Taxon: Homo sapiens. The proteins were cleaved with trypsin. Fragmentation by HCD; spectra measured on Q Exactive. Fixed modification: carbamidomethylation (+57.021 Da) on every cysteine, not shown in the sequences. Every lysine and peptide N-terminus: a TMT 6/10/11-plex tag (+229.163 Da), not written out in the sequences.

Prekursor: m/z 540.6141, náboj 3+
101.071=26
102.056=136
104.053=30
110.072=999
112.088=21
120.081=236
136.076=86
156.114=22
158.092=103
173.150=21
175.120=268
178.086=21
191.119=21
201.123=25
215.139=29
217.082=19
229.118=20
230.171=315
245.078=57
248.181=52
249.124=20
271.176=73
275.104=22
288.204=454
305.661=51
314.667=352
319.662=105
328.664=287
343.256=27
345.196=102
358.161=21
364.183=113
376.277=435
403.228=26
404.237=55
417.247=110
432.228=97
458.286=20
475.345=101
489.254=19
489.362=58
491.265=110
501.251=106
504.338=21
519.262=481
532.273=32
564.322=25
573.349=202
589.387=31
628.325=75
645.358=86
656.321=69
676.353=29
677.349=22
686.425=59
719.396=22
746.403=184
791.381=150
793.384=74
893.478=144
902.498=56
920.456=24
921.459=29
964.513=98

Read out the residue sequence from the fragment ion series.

The 3+ precursor ion, m/z 540.6141, has neutral mass 1618.820 Da.

y ladder (C-terminus first), start = water + proton (19.018):
y1 175.120: +156.102 = R
y2 288.204: +113.084 = L/I
y3 417.247: +129.043 = E
y4 532.273: +115.026 = D
y5 645.358: +113.085 = L/I
y6 746.403: +101.045 = T
y7 893.478: +147.075 = F
y8 964.513: +71.035 = A
End of the y ladder to MH+: 655.31 = residues left unassigned

b ions, from the N-terminus, starting at a proton (1.007):
b1 345.196: +344.189 = D with the terminal +229.16
b2 432.228: +87.032 = S
b3 519.262: +87.034 = S
b4 656.321: +137.059 = H

The peptide in the match is DSSHAFTLDELR, at 1618.815 Da by calculation. The steps do not tell L from I, so the letters chosen there are not shown by the ladders.

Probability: 0.99
Matched peaks: 102.056: Imm-E, 110.072: Imm-H, 112.088: Imm-R-NH3, 120.081: Imm-F, 158.092: y1-NH3, 175.120: y1, 201.123: int(LD-CO), 215.139: int(TL), 217.082: int(DE-CO), 229.118: int(LD), 230.171: cleaved tag, 245.078: int(DE), 249.124: int(FT), 271.176: y2-NH3, 288.204: y2, 314.667: y5-NH3++, 319.662: b4-H2O++, 328.664: b4++, 345.196: b1, 358.161: int(LDE), 364.183: b5++, 404.237: a2, 417.247: y3, 432.228: b2, 491.265: a3, 501.251: b3-H2O, 519.262: b3, 532.273: y4, 628.325: y5-NH3, 645.358: y5, 656.321: b4, 746.403: y6, 893.478: y7, 964.513: y8